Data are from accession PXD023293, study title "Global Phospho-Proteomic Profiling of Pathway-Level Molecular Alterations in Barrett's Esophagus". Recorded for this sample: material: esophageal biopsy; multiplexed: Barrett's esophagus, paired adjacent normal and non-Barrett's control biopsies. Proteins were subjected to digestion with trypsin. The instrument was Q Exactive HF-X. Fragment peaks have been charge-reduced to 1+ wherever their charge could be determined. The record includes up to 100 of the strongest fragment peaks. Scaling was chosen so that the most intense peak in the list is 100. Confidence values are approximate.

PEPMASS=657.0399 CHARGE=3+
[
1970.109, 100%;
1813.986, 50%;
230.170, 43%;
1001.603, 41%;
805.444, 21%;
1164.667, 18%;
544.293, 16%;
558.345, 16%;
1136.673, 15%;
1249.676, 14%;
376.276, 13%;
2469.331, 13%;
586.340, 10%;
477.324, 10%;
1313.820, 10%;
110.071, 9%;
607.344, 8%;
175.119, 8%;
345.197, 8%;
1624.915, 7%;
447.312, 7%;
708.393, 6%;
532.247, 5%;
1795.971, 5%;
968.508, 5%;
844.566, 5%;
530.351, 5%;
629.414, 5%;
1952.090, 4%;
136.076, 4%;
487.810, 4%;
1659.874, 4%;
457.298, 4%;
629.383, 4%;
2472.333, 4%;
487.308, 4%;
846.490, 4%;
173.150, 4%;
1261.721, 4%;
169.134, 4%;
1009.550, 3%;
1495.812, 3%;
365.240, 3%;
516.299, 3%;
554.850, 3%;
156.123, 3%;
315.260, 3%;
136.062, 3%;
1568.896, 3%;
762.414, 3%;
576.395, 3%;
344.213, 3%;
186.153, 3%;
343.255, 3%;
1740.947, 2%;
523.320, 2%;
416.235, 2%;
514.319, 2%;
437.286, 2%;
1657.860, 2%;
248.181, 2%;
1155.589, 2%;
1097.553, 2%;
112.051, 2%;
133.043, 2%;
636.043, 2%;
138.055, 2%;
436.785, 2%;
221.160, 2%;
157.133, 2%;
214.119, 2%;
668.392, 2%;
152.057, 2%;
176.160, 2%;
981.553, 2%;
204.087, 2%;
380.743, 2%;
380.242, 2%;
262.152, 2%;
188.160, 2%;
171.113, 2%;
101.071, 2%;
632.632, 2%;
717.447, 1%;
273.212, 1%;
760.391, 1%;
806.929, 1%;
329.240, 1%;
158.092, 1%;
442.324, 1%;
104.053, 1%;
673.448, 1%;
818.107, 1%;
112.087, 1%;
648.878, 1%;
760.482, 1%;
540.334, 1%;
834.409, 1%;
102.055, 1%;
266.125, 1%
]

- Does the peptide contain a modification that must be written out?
  Reportable modification: yes; a TMT 6/10/11-plex tag on the N-terminus, a TMT 6/10/11-plex tag on K3, carbamidomethylation on C9 and a TMT 6/10/11-plex tag on K11.

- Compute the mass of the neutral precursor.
  Applying (m/z − 1.00728) × 3 yields 1968.098 Da.

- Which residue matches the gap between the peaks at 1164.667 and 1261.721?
  Difference 97.054, in line with proline (P) (residue mass 97.053).

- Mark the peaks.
  y1 = 376.276, y2 = 447.312, y3 = 607.344, y4 = 708.393, y5 = 805.444, y6 = 968.508, y7 = 1097.553, y10 = 1624.915, b1 = 345.197, b3^2 = 380.242, b4^2 = 436.785, b5 = 1001.603, b6 = 1164.667, b7 = 1261.721, a6 = 1136.673, E immonium = 102.055, C(cam) immonium = 133.043, Y immonium = 136.076, tag ion = 230.170

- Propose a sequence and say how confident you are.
  (+229.16)-DGK(+229.16)LEYPTC(+57.02)AK(+229.16) (0.99)

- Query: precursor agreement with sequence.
  Calculated m/z: 657.0392; error: +1.0 ppm.

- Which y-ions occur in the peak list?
  y1, y2, y3, y4, y5, y6, y7 and y10.

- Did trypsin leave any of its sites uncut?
  No cut occurred after K3, so the count is 1.

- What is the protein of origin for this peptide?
  Complement factor H-related protein 1 (CFHR1, Q03591), residues 319 to 329 (shared; other genes: 1).